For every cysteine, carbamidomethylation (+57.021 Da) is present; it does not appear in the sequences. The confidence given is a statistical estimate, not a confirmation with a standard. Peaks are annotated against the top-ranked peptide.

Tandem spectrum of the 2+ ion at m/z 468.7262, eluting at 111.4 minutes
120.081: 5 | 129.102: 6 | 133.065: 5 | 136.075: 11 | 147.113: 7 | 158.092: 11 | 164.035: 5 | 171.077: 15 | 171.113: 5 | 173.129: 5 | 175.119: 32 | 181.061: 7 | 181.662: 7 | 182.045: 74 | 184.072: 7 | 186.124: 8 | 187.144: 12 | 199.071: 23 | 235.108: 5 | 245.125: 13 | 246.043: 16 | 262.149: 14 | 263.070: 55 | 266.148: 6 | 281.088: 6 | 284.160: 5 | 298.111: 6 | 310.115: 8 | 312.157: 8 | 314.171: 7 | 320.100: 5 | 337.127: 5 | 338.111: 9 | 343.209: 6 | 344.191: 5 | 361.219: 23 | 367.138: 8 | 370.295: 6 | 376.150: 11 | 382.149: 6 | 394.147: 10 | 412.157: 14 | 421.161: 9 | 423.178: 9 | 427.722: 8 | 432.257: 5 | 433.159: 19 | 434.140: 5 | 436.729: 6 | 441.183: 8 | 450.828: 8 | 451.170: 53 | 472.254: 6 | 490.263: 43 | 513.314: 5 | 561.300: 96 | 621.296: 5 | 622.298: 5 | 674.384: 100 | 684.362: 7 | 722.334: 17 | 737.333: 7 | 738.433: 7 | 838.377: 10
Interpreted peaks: 175.119 is y1+, 262.149 is y2+, 361.219 is y3+, 490.263 is y4+, 561.300 is y5+, 674.384 is y6+, 263.070 is b2+, 376.150 is b3+, 158.092 is y1-NH3+, 245.125 is y2-NH3+, 343.209 is y3-H2O+, 344.191 is y3-NH3+, 472.254 is y4-H2O+, 199.071 is b2-CH4SO+, 312.157 is b3-CH4SO+, 436.729 is precursor-CH4SO++, 314.171 is int LAE
ID: DM[+15.9949]LAEVSR
P(correct): 0.99
Alternative assignments: -
Elemental formula: C37H65N11O15S
Matched intensity: 49%
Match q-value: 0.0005
Residues whose order the peaks leave open: D1-M2

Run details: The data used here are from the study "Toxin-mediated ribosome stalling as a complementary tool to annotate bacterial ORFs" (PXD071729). Sample species: Mycobacterium tuberculosis H37Rv. Proteins were digested with trypsin. The mass spectrometer used for acquisition was Orbitrap Eclipse.